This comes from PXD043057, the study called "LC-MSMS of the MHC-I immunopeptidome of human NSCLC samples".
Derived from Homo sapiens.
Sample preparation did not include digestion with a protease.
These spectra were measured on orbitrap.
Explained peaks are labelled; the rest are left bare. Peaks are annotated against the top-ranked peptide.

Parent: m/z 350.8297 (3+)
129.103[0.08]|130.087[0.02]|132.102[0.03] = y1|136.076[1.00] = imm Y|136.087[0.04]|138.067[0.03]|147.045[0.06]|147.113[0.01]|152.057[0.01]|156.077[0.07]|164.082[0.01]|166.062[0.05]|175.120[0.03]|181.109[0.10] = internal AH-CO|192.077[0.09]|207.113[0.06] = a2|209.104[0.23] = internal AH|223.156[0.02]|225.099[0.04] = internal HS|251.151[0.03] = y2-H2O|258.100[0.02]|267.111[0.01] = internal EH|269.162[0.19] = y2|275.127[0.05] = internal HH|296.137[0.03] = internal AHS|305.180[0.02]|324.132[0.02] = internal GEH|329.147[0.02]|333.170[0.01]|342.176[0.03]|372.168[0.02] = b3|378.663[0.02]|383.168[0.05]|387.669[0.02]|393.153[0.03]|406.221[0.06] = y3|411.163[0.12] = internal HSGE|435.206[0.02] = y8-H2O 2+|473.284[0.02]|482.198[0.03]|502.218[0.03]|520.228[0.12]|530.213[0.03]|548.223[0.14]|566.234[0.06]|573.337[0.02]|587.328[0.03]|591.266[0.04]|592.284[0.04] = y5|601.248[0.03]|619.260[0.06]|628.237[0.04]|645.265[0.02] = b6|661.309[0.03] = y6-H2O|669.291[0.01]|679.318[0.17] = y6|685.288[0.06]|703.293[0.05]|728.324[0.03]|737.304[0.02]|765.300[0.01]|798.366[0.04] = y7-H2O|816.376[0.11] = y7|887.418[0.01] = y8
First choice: YAHSGEHHL - 0.99
PTMs: none
Mass error: -0.6 ppm
Explained intensity: 60%
Bond coverage: 7 of 8
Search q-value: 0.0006
Precursor neutral mass: 1049.467 Da
Order not shown by the fragments: G5-E6